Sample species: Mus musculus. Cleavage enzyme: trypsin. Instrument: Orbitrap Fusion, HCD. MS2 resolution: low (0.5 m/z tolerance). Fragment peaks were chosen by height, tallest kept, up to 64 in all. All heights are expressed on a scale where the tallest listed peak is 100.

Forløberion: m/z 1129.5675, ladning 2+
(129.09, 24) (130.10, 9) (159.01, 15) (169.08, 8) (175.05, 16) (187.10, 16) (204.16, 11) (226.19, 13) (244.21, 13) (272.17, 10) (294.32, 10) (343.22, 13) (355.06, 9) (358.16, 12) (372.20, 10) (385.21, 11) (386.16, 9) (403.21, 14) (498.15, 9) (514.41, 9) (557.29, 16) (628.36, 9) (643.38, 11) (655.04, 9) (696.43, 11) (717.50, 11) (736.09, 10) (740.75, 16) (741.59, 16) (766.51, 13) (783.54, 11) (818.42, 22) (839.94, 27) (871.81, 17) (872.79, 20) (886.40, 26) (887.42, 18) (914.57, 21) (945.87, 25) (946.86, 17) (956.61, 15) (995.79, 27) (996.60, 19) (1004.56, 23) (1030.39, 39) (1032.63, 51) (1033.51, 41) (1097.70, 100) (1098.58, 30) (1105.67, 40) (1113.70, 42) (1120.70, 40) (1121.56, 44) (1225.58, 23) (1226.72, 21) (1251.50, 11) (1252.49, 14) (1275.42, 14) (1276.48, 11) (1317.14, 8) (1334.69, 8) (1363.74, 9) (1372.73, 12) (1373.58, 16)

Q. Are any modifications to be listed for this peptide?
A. None to report.

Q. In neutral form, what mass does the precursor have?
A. 2257.120 Da, obtained as 2 × (m/z − 1.00728).

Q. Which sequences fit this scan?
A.
* KAKGEEQDFPVDLEDTIAPR, 0.99

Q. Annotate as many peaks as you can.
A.
* 175.05 = y1
* 272.17 = y2
* 343.22 = y3
* 385.21 = b4
* 514.41 = b5
* 557.29 = y5
* 643.38 = b6
* 886.40 = b8
* 887.42 = b8 isotope
* 914.57 = y8
* 1030.39 = y18++
* 1120.70 = precursor-H2O++
* 1225.58 = y11
* 1226.72 = y11 isotope
* 1372.73 = y12

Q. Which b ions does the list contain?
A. b4, b5, b6 and b8.